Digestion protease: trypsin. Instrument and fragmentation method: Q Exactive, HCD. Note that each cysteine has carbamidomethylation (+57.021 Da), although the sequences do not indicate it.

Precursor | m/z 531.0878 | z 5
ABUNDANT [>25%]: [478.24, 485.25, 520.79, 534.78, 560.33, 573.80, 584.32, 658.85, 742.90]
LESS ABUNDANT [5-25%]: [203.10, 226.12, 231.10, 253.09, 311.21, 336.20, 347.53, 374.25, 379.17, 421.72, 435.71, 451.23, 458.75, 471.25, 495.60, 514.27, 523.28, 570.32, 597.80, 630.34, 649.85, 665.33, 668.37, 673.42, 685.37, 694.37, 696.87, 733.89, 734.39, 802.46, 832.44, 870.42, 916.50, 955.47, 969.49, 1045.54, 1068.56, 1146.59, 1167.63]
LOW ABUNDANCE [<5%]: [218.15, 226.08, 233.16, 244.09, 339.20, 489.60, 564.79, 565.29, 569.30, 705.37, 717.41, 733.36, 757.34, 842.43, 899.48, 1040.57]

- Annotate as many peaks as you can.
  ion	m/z
y2 +AK	218.15
y3 +R	374.25
y4 +W	560.33
y5 +L	673.42
y6 +E	802.46
y7 +N	916.50
y7++	458.75
y8 +E	1045.54
y8++	523.28
y9 +T	1146.59
y9++	573.80
y10++ +L	630.34
y11++ +G	658.85
y12++ +A	694.37
y13++ +P	742.90
y13+++	495.60
b3 +VVH	336.20
b4 +D	451.23
b4++	226.12
b8	955.47
b8++	478.24
b9 +I	1068.56
b9++	534.78
b10 +V	1167.63
b10++	584.32
b12++ +PA	668.37
b13++ +G	696.87
y7-NH3	899.48
y8-H2O++	514.27
y9-H2O++	564.79
y11-H2O++	649.85
y12-H2O++	685.37
y13-H2O++	733.89
a9	1040.57
internal TE-CO	203.10
internal EN-H2O	226.08
internal TE	231.10
internal EN	244.09
internal HD	253.09
internal PAGL	339.20
internal PAGLTE	569.30
y9-H2O++ 13C	565.29
y13-H2O++ 13C	734.39

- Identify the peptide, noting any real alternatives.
  VVHDYRQGIVPAGLTENELWRAK
ID confidence: very high, 99%

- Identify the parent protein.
  Sideroflexin-1 (Sfxn1, Q99JR1), residues 50 to 72.

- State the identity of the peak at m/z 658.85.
  m/z 658.85 = y11++; the last 11 residues (GLTENELWRAK), charge 2+.